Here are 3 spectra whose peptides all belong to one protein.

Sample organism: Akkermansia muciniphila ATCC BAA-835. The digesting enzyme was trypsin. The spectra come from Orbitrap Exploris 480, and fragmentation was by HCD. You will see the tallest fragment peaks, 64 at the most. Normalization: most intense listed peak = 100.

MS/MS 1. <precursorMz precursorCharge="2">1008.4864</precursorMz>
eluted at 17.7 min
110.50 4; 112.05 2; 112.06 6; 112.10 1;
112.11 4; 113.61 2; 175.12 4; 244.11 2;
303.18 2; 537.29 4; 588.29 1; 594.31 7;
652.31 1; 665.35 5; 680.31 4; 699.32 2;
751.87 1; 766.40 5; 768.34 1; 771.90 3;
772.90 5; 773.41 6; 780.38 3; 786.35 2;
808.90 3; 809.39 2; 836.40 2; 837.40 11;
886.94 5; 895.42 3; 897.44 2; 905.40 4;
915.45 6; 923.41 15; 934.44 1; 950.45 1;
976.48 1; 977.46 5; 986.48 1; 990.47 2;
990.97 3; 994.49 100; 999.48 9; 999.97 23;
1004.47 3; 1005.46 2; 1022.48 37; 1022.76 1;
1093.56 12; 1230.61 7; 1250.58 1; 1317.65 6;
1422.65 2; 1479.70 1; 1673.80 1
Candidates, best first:
1) WGVGGGGQSHVPMTAGPHQR, very strong
Peak annotations: 175.12 = y_1; 244.11 = b_2; 303.18 = y_2; 537.29 = y_4; 594.31 = y_5; 665.35 = y_6; 699.32 = b_8; 751.87 = y_14(2+); 766.40 = y_7; 768.34 = b_9-H2O; 780.38 = y_15(2+); 786.35 = b_9; 808.90 = y_16(2+); 837.40 = y_17(2+); 886.94 = y_18(2+); 895.42 = a_10; 897.44 = y_8; 905.40 = b_10-H2O; 915.45 = y_19(2+); 923.41 = b_10; 976.48 = y_9-H2O; 977.46 = y_9-NH3; 994.49 = y_9; 999.48 = p-H2O(2+); 999.97 = p-NH3(2+); 1004.47 = b_11-H2O; 1005.46 = b_11-NH3; 1022.48 = b_11; 1093.56 = y_10; 1230.61 = y_11; 1250.58 = b_13; 1317.65 = y_12; 1422.65 = b_15; 1479.70 = b_16; 1673.80 = y_17

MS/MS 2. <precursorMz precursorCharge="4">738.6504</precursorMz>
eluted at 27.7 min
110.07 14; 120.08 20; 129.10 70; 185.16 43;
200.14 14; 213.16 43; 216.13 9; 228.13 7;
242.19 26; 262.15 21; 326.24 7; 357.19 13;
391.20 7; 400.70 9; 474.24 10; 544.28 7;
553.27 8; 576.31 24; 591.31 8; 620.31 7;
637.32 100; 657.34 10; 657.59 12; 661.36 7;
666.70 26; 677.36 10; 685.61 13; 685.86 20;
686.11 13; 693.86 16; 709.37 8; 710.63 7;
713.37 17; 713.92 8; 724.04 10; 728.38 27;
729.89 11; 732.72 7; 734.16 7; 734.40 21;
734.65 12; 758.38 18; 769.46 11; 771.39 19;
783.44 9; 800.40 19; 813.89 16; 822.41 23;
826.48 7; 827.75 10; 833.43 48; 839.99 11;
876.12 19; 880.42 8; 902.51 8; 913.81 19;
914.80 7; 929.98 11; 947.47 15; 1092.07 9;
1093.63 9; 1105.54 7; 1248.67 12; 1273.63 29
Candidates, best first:
1) LVLKWEGPGLSKQEIPASAFSHGKESR, very strong
Peak annotations: 110.07 = H immonium; 120.08 = F immonium; 185.16 = a_2; 213.16 = b_2; 216.13 = internal-SK; 242.19 = internal-LK; 262.15 = y_2; 326.24 = b_3; 357.19 = y_6(2+); 391.20 = y_3; 400.70 = y_7(2+); 474.24 = y_8(2+); 553.27 = y_10(2+); 576.31 = y_5; 591.31 = y_16(3+); 620.31 = y_17(3+); 637.32 = y_12(2+); 657.34 = y_24(4+); 657.59 = y_24(4+) isotope; 685.61 = y_25(4+); 685.86 = y_25(4+) isotope; 686.11 = y_25(4+) 2nd isotope; 693.86 = y_13(2+); 709.37 = y_20(3+); 713.37 = y_6; 728.38 = y_21(3+); 734.40 = p-NH3(4+); 734.65 = p-NH3(4+) isotope; 758.38 = y_14(2+); 769.46 = b_6; 771.39 = y_22(3+); 783.44 = b_14(2+); 800.40 = y_7; 813.89 = y_15-NH3(2+); 822.41 = y_15(2+); 826.48 = b_7; 833.43 = y_23(3+); 839.99 = b_15(2+); 876.12 = y_24(3+); 913.81 = y_25(3+); 929.98 = y_17(2+); 947.47 = y_8; 1092.07 = y_21(2+); 1093.63 = b_10; 1105.54 = y_10; 1273.63 = y_12

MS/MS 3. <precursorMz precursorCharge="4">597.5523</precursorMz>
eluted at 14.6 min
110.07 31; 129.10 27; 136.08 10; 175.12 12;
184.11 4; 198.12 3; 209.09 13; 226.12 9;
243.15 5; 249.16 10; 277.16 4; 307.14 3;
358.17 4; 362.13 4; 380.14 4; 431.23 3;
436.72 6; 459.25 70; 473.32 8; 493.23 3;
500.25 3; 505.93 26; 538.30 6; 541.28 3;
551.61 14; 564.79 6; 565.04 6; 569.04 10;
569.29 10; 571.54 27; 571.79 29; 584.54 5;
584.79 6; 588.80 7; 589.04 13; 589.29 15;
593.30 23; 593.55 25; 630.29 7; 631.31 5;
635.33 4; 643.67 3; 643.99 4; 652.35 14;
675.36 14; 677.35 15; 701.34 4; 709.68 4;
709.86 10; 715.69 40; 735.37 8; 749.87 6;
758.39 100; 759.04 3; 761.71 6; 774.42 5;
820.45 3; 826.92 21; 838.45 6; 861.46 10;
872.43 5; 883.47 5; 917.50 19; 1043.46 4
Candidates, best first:
1) NKDTYIHPDNSRFPNDVAKR, very strong
Peak annotations: 110.07 = H immonium; 136.08 = Y immonium; 175.12 = y_1; 226.12 = b_2-NH3; 243.15 = b_2; 249.16 = internal-YI-CO; 277.16 = internal-YI; 358.17 = b_3; 362.13 = internal-DTY-H2O; 380.14 = internal-DTY; 436.72 = b_7(2+); 473.32 = y_4; 493.23 = internal-DTYI; 505.93 = y_13(3+); 551.61 = y_14(3+); 569.04 = y_19(4+); 569.29 = y_19(4+) isotope; 593.30 = p-NH3(4+); 593.55 = p-NH3(4+) isotope; 652.35 = y_11(2+); 677.35 = y_17(3+); 701.34 = y_12-NH3(2+); 709.86 = y_12(2+); 715.69 = y_18(3+); 735.37 = b_6; 749.87 = y_13-NH3(2+); 758.39 = y_13(2+); 826.92 = y_14(2+); 872.43 = b_7; 883.47 = y_15(2+)
Probable second peptide in the scan: GGGYSVHYVTR/2 at m/z 598.30, with 538.30 = y_4; 675.36 = y_5; 774.42 = y_6; 861.46 = y_7

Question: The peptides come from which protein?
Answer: Sulfatase (Amuc_0451, B2UNH7).

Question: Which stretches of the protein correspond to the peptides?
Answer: WGVGGGGQSHVPMTAGPHQR (148-167), NKDTYIHPDNSRFPNDVAKR (295-314), LVLKWEGPGLSKQEIPASAFSHGKESR (693-719).

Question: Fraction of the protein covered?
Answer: Coverage = 67/719 residues = 9%.